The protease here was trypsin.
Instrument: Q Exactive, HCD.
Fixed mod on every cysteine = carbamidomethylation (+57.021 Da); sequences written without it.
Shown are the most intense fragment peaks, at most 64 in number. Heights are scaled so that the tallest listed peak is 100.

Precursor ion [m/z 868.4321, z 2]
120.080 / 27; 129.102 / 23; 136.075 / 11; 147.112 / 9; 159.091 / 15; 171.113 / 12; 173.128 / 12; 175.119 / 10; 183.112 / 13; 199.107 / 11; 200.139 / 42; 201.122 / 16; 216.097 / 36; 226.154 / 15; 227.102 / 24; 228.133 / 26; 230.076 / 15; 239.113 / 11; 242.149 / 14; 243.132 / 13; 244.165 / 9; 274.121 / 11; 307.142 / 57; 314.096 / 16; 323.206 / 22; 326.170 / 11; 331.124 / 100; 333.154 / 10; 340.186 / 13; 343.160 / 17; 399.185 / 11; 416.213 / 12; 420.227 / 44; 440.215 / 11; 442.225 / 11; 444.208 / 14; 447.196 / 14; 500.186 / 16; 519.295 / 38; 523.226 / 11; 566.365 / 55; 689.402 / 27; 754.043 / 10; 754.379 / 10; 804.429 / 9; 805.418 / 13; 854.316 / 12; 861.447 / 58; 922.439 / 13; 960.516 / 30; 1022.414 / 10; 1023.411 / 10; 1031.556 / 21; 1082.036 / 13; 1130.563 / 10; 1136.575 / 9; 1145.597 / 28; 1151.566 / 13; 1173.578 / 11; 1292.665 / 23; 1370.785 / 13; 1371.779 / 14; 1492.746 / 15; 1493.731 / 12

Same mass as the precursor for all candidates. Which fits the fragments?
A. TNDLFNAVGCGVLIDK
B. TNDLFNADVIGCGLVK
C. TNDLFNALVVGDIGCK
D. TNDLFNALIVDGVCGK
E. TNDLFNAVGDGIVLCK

TNDLFNAVGDGIVLCK, option E. The matched b and y ions number 10 for A, 8 for B, 9 for C, 8 for D and 14 for E.

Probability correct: 90%
Peak assignments: 120.080 = immonium F, 129.102 = y_1-H2O, 147.112 = y_1, 171.113 = AV internal, 216.097 = b_2, 228.133 = AVG internal, 230.076 = ND internal, 274.121 = LC internal, 307.142 = y_2, 314.096 = b_3-NH3, 331.124 = b_3, 333.154 = FNA internal, 343.160 = NDL internal, 416.213 = a_4, 420.227 = y_3, 444.208 = b_4, 519.295 = y_4, 689.402 = y_6, 804.429 = y_7, 861.447 = y_8, 960.516 = y_9, 1031.556 = y_10, 1145.597 = y_11, 1292.665 = y_12